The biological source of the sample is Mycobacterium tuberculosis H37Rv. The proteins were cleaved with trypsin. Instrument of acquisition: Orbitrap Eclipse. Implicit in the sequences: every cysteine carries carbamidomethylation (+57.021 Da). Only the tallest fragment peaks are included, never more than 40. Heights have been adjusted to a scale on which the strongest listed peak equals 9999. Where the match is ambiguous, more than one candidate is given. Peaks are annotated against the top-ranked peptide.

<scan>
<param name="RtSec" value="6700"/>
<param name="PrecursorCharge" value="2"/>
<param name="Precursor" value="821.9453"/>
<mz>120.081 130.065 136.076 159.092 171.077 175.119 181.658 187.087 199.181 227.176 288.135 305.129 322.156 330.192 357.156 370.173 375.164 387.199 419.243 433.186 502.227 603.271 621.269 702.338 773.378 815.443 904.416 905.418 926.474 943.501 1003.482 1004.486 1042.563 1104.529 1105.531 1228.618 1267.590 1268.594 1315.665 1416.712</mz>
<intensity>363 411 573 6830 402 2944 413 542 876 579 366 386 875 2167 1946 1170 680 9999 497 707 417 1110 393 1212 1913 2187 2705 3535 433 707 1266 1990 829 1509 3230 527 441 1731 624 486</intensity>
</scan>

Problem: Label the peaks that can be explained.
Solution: y1 at 175.119 | y3 at 419.243 | y7 at 815.443 | y8 at 943.501 | y9 at 1042.563 | y12 at 1315.665 | y13 at 1416.712 | b2 at 227.176 | y8-NH3 at 926.474 | a2 at 199.181

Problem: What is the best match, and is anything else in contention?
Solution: ILTSGEVQPAIDMLR
Confidence: confident
Further peaks fit a co-eluting peptide: STWYTVMAVTDPDR, 2+, precursor 821.38. Ions: b3 at 375.164 | y3 at 387.199 | y4 at 502.227 | y5 at 603.271 | y6 at 702.338 | y7 at 773.378 | y8 at 904.416 | y9 at 1003.482 | y10 at 1104.529 | y11 at 1267.590